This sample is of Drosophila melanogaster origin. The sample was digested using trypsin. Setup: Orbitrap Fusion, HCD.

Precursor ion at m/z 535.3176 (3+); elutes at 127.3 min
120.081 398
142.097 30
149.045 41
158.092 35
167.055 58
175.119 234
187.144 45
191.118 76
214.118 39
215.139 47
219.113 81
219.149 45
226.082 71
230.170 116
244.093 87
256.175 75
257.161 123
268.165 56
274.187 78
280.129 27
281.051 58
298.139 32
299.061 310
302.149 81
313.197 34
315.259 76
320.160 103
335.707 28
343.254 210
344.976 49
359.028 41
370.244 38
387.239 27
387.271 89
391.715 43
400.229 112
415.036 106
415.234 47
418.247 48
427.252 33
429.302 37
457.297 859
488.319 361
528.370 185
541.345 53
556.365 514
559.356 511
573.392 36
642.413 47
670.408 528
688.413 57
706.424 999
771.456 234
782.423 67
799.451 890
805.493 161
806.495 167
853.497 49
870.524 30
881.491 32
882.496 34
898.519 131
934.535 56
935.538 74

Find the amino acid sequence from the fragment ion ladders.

For precursor m/z 535.3176 and charge 3+: neutral mass 1602.931 Da.

The y ladder begins at 19.018 (water plus a proton) and is read from the C-terminus:
y1 175.119: +156.101 = R
y2 274.187: +99.068 = V
y3 387.271: +113.084 = L/I
y4 488.319: +101.048 = T
y5 559.356: +71.037 = A
y6 706.424: +147.068 = F
y7 805.493: +99.069 = V
y8 934.535: +129.042 = E
From the final y ion to the whole peptide (MH+): 669.40 = a gap of unknown composition

The b series goes from the N-terminus, and its starting value is a proton (1.007):
b1 343.254: +342.247 = L/I with the terminal +229.16
b2 457.297: +114.043 = N
b3 556.365: +99.068 = V
b4 670.408: +114.043 = N
b5 799.451: +129.043 = E
b6 898.519: +99.068 = V

[TMT6plex]-INVNEVFATIVR is the matched peptide, and its calculated mass is 1602.930 Da. The ladders do not distinguish L from I.

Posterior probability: 0.99
Explained peaks: 175.119 -> y_1 | 274.187 -> y_2 | 387.271 -> y_3 | 488.319 -> y_4 | 559.356 -> y_5 | 706.424 -> y_6 | 805.493 -> y_7 | 934.535 -> y_8 | 343.254 -> b_1 | 457.297 -> b_2 | 556.365 -> b_3 | 670.408 -> b_4 | 799.451 -> b_5 | 898.519 -> b_6 | 158.092 -> y_1-NH3 | 256.175 -> y_2-H2O | 257.161 -> y_2-NH3 | 370.244 -> y_3-NH3 | 541.345 -> y_5-H2O | 688.413 -> y_6-H2O | 782.423 -> b_5-NH3 | 881.491 -> b_6-NH3 | 315.259 -> a_1 | 429.302 -> a_2 | 528.370 -> a_3 | 642.413 -> a_4 | 771.456 -> a_5 | 870.524 -> a_6 | 187.144 -> internal-TI-CO | 191.118 -> internal-FA-CO | 214.118 -> internal-NV | 215.139 -> internal-TI | 219.113 -> internal-FA | 226.082 -> internal-NE-H2O | 244.093 -> internal-NE | 302.149 -> internal-FAT-H2O | 320.160 -> internal-FAT | 120.081 -> imm F | 230.170 -> tag ion | 806.495 -> y_7 M+1 | 882.496 -> b_6-NH3 M+1